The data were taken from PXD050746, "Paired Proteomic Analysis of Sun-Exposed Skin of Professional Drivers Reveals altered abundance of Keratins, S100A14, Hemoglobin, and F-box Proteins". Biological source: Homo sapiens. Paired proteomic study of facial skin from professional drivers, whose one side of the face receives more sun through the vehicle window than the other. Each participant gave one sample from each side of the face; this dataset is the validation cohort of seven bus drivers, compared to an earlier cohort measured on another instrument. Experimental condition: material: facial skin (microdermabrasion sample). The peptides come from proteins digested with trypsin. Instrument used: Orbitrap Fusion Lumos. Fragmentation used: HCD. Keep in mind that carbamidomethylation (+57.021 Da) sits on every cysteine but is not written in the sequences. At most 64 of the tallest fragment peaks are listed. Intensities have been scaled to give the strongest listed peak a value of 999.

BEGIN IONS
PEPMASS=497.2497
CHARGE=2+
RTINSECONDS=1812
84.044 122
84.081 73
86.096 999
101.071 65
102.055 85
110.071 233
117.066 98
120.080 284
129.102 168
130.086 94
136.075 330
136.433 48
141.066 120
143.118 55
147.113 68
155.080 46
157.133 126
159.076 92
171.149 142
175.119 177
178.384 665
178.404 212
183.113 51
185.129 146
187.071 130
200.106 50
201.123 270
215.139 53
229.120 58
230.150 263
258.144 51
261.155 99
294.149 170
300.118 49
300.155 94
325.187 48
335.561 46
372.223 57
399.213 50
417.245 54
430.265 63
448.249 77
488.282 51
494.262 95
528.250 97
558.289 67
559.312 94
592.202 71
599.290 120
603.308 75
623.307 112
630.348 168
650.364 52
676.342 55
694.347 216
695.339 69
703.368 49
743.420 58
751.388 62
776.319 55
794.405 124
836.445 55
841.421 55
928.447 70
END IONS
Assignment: ADLAESIM(ox)K
Estimated probability: 99%
PTMs: oxidation on M8; Calculated monoisotopic mass: 992.4848 Da; Precursor error: -0.0 ppm; Matched intensity: 39%; Backbone bonds with an ion: 6 of 8; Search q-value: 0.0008; Protein match: L-lactate dehydrogenase A chain (LDHA, P00338); Termini: one end was not made by the enzyme; Order not fixed by the main ion series: A1-D2, S6-I7
Peak labels: 84.044 = E-H2O immonium | 84.081 = K-NH3 immonium | 86.096 = L/I immonium | 102.055 = E immonium | 129.102 = y1-H2O | 130.086 = y1-NH3 | 147.113 = y1 | 159.076 = a2 | 187.071 = b2 | 230.150 = y2-CH4SO | 294.149 = y2 | 300.155 = b3 | 430.265 = y4-CH4SO | 494.262 = y4 | 559.312 = y5-CH4SO | 623.307 = y5 | 630.348 = y6-CH4SO | 676.342 = y6-H2O | 694.347 = y6